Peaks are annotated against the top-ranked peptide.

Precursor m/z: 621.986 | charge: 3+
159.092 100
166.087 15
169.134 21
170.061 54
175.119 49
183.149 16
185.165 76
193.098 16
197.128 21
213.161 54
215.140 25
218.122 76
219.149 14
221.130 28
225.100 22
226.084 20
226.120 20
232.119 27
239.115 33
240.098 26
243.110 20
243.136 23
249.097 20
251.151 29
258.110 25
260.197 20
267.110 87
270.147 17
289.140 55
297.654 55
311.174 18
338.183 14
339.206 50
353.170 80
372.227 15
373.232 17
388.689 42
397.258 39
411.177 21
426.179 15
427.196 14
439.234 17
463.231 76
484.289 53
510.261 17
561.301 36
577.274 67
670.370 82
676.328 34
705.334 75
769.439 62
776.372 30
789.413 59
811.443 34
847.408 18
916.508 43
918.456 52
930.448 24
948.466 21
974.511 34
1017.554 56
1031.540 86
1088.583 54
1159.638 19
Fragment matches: {"y2": 260.197, "y3": 397.258, "y4": 484.289, "y5": 670.370, "y6": 769.439, "y7": 916.508, "y8": 1017.554, "y9": 1088.583, "y10": 1159.638, "b2": 267.110, "b4": 463.231, "b4++": 232.119, "b5": 577.274, "b5++": 289.140, "b6": 705.334, "b6++": 353.170, "b7": 776.372, "b7++": 388.689, "b8": 847.408, "b2-H2O": 249.097, "b9-H2O": 930.448, "a2": 239.115, "int(PV-CO)": 169.134, "int(PV)": 197.128, "int(SH)": 225.100, "int(NQ)": 243.110, "int(HL)": 251.151, "int(PVN)": 311.174, "int(SHL)": 338.183, "int(WSH)": 411.177, "int(PVNQ)": 439.234, "immonium W": 159.092}
Candidates:
#1 HEPVNQAATFVWSHLK (very likely, 90%)
Modified residues: none | Bonds covered: 12 of 15 | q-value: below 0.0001 | Source protein: Vitellogenin domain-containing protein (101743290, A0A8R2M810) | Residues: 600-615 | Taxon: Bombyx mori | Measured neutral mass: 1862.936 Da | Order taken from the database: H1-E2, P3-V4, L15-K16
Apparently also in the isolation window: LVLELDGETVR [z=2] - y1 175.119, b2 213.161, y5 561.301, y6 676.328, y7 789.413, y8 918.456, y9 1031.540

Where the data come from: This sample is of Bombyx mori origin. Experimental condition: material: whole animal; time: pupa, day 3 post-pupation; stage: pupa. Cleavage enzyme: trypsin. Run on Orbitrap Exploris 480, fragmented with HCD.